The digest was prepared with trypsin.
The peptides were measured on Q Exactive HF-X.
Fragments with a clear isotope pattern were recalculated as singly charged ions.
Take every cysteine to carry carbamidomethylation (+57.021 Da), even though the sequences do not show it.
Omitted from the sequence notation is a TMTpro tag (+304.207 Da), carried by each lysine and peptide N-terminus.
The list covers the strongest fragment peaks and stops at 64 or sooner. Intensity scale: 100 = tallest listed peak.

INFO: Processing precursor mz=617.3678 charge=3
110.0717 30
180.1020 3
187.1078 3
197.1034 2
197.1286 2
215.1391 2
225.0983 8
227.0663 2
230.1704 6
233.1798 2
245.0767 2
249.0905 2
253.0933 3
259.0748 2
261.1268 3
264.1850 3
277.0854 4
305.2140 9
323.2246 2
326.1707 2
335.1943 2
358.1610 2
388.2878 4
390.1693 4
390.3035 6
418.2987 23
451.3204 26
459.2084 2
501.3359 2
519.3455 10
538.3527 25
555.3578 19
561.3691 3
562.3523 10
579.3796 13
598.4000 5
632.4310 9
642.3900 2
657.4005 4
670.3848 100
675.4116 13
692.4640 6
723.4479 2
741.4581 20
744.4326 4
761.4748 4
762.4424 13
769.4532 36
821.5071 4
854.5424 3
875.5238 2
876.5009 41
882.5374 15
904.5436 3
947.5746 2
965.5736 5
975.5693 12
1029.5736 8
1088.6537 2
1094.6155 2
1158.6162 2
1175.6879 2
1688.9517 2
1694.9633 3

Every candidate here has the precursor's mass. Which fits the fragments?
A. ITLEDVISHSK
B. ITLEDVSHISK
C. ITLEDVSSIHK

The answer is A. b and y ions with a match: 13 for A, 9 for B and 8 for C.

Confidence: 0.99
Peak assignments: 110.0717 = imm H, 197.1034 = int SH-CO, 197.1286 = int TL-H2O, 215.1391 = int TL, 225.0983 = int SH, 227.0663 = int ED-H2O, 245.0767 = int ED, 305.2140 = cleaved tag, 358.1610 = int LED, 390.3035 = a1, 418.2987 = b1, 451.3204 = y1, 459.2084 = int TLED, 501.3359 = b2-H2O, 519.3455 = b2, 538.3527 = y2, 632.4310 = b3, 657.4005 = y3-H2O, 675.4116 = y3, 744.4326 = y4-H2O, 761.4748 = b4, 762.4424 = y4, 875.5238 = y5, 876.5009 = b5, 947.5746 = a6, 975.5693 = b6, 1088.6537 = b7, 1175.6879 = b8